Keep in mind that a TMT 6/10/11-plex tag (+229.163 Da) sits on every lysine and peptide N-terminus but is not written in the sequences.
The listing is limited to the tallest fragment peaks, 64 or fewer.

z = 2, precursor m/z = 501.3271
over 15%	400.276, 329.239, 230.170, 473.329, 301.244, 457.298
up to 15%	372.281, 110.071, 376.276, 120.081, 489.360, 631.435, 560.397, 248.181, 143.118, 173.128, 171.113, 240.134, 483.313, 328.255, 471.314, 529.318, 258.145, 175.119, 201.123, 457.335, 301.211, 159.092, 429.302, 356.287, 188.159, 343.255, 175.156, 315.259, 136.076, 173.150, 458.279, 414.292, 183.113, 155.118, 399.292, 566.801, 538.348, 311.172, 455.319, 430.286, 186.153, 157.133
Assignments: none
Candidates: unidentified
Precursor neutral mass: 1000.640 Da

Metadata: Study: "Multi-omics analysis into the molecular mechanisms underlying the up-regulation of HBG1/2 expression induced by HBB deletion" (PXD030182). Organism: Homo sapiens. Sample details: strain: HUDEP2; material: cells; mixed conditions: wild type and HBB knockout. Proteolysis was carried out with trypsin. The peptide ions were fragmented by HCD; the mass spectrometer was LTQ Orbitrap.